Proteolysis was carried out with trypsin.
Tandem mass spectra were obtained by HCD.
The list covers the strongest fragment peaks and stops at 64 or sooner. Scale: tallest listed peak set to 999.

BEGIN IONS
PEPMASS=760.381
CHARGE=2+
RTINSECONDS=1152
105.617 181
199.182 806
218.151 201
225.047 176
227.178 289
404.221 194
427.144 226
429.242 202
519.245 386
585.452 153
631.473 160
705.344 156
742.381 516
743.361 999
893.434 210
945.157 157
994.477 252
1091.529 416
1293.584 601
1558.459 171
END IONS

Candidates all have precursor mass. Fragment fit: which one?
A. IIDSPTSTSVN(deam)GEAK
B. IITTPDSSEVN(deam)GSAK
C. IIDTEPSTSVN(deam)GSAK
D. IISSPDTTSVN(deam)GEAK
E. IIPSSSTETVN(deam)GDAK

Candidate A. Matched b and y ion counts: 10 for A, 4 for B, 3 for C, 6 for D and 4 for E.

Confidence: almost certain
Interpreted peaks: 199.182 a2, 218.151 y2, 227.178 b2, 404.221 y4, 429.242 b4, 519.245 y5, 705.344 y7, 893.434 y9, 994.477 y10, 1091.529 y11, 1293.584 y13